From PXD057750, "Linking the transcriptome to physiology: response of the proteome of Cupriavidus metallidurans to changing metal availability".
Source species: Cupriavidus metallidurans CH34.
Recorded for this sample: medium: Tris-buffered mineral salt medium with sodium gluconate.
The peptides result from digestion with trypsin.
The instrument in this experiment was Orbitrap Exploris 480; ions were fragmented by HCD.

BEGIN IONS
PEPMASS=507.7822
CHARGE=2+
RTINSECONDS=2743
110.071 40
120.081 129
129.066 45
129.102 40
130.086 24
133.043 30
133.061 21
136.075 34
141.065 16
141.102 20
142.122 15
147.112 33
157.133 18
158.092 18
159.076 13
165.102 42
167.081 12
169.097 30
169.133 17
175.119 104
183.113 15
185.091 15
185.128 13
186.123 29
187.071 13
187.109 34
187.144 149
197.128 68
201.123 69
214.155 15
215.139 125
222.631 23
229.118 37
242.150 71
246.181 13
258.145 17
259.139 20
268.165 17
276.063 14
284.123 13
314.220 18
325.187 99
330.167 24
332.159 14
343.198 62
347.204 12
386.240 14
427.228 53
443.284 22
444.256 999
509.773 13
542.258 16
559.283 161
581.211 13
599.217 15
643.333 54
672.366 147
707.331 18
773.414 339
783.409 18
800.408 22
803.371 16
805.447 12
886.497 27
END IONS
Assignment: GAITIDPATR [high, 99%]
Modified residues: none
Error: -0.7 ppm
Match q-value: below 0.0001
Protein match: ABC transporter substrate binding protein (Rmet_4775, Q1LDY9)
Protein positions: 350-359
Organism: Cupriavidus metallidurans
Neutral mass: 1013.550 Da
Peak identities:
| m/z | ion |
|---|---|
| 129.066 | b2+ |
| 141.102 | internal PA-CO |
| 157.133 | internal AI-CO |
| 158.092 | y1-NH3+ |
| 169.097 | internal PA |
| 175.119 | y1+ |
| 185.128 | internal AI |
| 187.144 | internal IT-CO |
| 197.128 | internal IT-H2O |
| 201.123 | internal ID-CO |
| 214.155 | a3+ |
| 215.139 | internal IT |
| 229.118 | internal ID |
| 242.150 | b3+ |
| 259.139 | y2-NH3+ |
| 284.123 | internal DPA |
| 325.187 | b4-H2O+ |
| 330.167 | internal TID |
| 343.198 | b4+ |
| 347.204 | y3+ |
| 427.228 | y4-NH3+ |
| 444.256 | y4+ |
| 542.258 | y5-NH3+ |
| 559.283 | y5+ |
| 672.366 | y6+ |
| 773.414 | y7+ |
| 886.497 | y8+ |